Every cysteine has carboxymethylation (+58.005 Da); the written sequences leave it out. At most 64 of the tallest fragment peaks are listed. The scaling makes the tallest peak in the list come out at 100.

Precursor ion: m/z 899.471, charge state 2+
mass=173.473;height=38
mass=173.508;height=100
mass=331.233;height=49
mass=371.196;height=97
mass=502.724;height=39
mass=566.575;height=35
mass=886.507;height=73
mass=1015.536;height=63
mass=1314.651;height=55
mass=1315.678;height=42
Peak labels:
  331.233 y3
  371.196 b3
  886.507 y9
  1015.536 y10
  1314.651 y13
Matches:
#1 LEQINNAEGEANAILAK | 90%
PTMs: none | Calculated mass: 1796.9268 Da | Share of listed intensity explained: 57% | Bond coverage: 5 of 16 | Protein's organism: Mytilus edulis | Order taken from the database: L1-Q3, N5-A7, G9-I14, L15-K17

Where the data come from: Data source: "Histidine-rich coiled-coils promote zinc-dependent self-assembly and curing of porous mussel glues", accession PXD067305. Biological source: Mytilus edulis. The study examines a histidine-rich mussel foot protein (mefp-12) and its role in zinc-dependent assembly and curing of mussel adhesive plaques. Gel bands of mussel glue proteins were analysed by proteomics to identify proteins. Digestion enzyme: trypsin. Spectra were acquired on Orbitrap Fusion.